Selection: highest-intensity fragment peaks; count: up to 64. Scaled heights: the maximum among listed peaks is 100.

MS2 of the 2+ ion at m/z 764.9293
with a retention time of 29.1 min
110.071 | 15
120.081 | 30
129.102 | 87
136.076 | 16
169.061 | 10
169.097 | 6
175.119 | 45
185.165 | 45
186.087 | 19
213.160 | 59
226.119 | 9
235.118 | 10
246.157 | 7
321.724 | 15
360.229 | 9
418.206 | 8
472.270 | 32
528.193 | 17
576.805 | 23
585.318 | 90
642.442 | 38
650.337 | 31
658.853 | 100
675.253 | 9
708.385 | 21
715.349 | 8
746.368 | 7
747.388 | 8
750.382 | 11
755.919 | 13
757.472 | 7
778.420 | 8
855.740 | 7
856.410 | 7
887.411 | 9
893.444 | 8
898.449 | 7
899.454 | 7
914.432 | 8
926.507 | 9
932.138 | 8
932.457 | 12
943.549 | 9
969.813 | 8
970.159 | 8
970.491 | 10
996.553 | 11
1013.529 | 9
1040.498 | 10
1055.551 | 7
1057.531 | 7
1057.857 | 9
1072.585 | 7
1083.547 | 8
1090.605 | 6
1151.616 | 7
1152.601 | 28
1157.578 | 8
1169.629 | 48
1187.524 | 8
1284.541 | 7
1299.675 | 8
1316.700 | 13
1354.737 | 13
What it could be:
1) IVFPEGEDVRVLR (confidence 99%)
Precursor mass error: +2.0 ppm
Explained intensity: 62%
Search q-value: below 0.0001
From protein: Phosphate acetyltransferase (Amuc_1428, B2UKX7)
Location: 28-40
Protein's organism: Akkermansia muciniphila
Observed mass: 1527.844 Da
Labelled peaks:
110.071 | 15 = none
120.081 | 30 = imm(F)
129.102 | 87 = none
136.076 | 16 = none
169.061 | 10 = none
169.097 | 6 = none
175.119 | 45 = y1
185.165 | 45 = a2
186.087 | 19 = none
213.160 | 59 = b2
226.119 | 9 = none
235.118 | 10 = none
246.157 | 7 = none
321.724 | 15 = none
360.229 | 9 = b3
418.206 | 8 = none
472.270 | 32 = y8²⁺
528.193 | 17 = internal-PEGED
576.805 | 23 = y10-NH3²⁺
585.318 | 90 = y10²⁺
642.442 | 38 = y5
650.337 | 31 = y11-NH3²⁺
658.853 | 100 = y11²⁺
675.253 | 9 = none
708.385 | 21 = y12²⁺
715.349 | 8 = none
746.368 | 7 = none
747.388 | 8 = none
750.382 | 11 = none
755.919 | 13 = precursor-H2O²⁺
757.472 | 7 = y6
778.420 | 8 = none
855.740 | 7 = none
856.410 | 7 = none
887.411 | 9 = b8
893.444 | 8 = none
898.449 | 7 = none
899.454 | 7 = none
914.432 | 8 = none
926.507 | 9 = y8-NH3
932.138 | 8 = none
932.457 | 12 = none
943.549 | 9 = none
969.813 | 8 = none
970.159 | 8 = none
970.491 | 10 = none
996.553 | 11 = none
1013.529 | 9 = none
1040.498 | 10 = none
1055.551 | 7 = y9-NH3
1057.531 | 7 = none
1057.857 | 9 = none
1072.585 | 7 = y9
1083.547 | 8 = none
1090.605 | 6 = none
1151.616 | 7 = y10-H2O
1152.601 | 28 = y10-NH3
1157.578 | 8 = none
1169.629 | 48 = y10
1187.524 | 8 = none
1284.541 | 7 = none
1299.675 | 8 = y11-NH3
1316.700 | 13 = y11
1354.737 | 13 = b12

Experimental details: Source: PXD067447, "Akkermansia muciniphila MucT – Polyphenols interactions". Origin (species): Akkermansia muciniphila ATCC BAA-835. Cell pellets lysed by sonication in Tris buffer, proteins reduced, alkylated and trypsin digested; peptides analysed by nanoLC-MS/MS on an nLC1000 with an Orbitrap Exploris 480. The sample: strain: MucT (ATCC BAA-835); material: cells; medium: basal medium; treatment: vehicle control; time: 21 h. Digestion was done with trypsin. Instrument and fragmentation method: Orbitrap Exploris 480, HCD.